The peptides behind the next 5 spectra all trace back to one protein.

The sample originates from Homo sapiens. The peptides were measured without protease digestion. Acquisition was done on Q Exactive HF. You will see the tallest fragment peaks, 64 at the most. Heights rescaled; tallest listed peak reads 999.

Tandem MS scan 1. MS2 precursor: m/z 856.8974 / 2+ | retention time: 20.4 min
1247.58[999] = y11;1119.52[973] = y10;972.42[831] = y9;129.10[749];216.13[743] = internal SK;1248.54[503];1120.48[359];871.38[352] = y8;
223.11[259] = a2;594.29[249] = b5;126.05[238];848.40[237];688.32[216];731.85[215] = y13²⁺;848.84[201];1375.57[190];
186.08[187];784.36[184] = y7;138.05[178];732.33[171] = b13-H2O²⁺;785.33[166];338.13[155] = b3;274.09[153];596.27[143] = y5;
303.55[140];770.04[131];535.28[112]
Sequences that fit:
  SYSKQFTSSTSYNRG (high, 99%)

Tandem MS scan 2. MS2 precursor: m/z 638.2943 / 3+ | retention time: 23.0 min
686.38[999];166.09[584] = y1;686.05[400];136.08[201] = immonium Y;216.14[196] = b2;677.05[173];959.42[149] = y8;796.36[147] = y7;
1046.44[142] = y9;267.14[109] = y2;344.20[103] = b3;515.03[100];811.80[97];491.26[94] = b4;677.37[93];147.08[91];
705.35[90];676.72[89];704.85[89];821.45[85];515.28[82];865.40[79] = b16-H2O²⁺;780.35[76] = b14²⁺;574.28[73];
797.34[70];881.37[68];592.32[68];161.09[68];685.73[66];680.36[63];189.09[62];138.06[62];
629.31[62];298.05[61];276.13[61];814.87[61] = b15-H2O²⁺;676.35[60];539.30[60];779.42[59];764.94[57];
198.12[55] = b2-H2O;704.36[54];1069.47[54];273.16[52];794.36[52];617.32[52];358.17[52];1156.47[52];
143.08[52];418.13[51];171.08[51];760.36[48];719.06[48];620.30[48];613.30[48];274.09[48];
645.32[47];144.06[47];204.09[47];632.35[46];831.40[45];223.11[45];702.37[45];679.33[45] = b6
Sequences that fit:
  SKQFTSSTSYNRGDSTF (high, 99%)

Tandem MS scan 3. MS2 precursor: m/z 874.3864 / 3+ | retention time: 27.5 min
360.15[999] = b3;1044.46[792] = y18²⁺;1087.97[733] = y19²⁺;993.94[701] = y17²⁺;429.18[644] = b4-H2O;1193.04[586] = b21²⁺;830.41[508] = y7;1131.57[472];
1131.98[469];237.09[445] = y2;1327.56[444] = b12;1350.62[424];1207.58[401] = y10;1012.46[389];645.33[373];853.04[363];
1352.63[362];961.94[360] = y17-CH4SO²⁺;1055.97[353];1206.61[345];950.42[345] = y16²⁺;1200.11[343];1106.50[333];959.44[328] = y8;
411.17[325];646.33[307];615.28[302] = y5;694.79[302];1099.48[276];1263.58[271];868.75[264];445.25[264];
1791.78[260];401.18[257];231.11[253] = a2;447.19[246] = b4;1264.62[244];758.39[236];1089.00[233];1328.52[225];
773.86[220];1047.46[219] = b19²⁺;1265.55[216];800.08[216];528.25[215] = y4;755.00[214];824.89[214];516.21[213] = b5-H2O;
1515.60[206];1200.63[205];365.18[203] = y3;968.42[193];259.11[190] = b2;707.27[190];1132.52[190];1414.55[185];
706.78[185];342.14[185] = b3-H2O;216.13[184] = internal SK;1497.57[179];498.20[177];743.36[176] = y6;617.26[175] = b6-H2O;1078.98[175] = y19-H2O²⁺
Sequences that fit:
  [Gln->pyro-Glu]-QFTSSTSYNRGDSTFESKSYKM[Oxidation]A (high, 99%)

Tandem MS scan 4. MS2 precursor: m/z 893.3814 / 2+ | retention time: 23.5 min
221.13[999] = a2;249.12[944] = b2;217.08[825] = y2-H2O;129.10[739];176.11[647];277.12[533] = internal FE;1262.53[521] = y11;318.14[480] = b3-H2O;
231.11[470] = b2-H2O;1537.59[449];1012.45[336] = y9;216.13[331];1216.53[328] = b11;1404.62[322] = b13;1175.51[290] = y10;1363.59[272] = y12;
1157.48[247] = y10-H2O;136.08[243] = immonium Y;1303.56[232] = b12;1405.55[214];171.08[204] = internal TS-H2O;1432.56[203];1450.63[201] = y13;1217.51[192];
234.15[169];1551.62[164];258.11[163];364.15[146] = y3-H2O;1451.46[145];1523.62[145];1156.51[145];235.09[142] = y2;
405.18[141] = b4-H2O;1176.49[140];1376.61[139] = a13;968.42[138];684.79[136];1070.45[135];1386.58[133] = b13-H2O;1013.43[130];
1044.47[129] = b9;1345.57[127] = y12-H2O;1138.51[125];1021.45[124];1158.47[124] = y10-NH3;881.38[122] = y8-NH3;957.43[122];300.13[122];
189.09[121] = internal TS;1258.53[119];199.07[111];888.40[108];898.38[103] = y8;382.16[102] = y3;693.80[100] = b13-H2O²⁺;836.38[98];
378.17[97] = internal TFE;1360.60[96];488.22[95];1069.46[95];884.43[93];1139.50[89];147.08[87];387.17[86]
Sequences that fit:
  FTSSTSYNRGDSTFES (high, 99%)

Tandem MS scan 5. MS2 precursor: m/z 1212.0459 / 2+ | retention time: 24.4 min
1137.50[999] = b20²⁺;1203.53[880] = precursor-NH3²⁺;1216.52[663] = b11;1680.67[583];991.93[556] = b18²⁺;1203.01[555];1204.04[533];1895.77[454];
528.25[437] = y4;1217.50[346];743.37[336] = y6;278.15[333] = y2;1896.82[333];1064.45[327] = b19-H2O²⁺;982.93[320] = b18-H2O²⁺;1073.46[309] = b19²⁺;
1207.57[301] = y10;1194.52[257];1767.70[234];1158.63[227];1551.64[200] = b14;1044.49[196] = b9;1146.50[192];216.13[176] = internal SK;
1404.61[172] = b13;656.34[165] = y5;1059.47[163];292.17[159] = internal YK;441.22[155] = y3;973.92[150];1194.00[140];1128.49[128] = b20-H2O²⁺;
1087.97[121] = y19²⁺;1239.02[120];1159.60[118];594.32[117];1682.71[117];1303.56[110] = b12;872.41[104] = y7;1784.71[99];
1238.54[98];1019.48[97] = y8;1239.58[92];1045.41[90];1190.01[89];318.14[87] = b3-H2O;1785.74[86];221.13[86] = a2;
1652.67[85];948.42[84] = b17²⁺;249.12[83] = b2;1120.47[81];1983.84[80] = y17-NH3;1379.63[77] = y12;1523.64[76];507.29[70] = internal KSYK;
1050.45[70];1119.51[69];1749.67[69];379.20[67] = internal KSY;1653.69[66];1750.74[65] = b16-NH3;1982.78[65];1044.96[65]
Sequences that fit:
  FTSSTSYNRGDSTFESKSYKM (high, 99%)

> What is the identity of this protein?
Fibrinogen alpha chain (FGA, P02671).

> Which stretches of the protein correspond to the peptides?
SYSKQFTSSTSYNRG (578-592), SKQFTSSTSYNRGDSTF (580-596), QFTSSTSYNRGDSTFESKSYKMA (582-604), FTSSTSYNRGDSTFES (583-598), FTSSTSYNRGDSTFESKSYKM (583-603).

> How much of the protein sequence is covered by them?
3% coverage, from 27 of 866 residues.